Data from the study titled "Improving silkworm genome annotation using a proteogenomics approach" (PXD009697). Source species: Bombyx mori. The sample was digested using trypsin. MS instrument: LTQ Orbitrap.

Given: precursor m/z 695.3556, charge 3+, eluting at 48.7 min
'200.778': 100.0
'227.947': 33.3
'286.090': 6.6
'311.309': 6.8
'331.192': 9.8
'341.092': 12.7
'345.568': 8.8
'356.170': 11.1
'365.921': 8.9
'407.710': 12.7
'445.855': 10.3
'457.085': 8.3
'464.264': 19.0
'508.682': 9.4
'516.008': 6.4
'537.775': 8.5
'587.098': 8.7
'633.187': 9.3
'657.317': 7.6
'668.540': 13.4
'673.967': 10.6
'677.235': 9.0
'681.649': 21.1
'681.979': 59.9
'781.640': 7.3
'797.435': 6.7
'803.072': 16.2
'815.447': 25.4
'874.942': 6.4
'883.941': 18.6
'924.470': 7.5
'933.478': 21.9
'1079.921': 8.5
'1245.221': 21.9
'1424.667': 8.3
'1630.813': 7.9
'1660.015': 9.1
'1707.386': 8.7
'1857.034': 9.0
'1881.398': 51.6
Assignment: AFVYSYGQ[+0.9840]VGPVPELTDIK [possible]
Interpreted peaks: [(815.447, "y7"), (883.941, "y16(2+)"), (933.478, "y17(2+)"), (797.435, "y7-H2O"), (874.942, "y16-H2O(2+)"), (924.470, "y17-H2O(2+)")]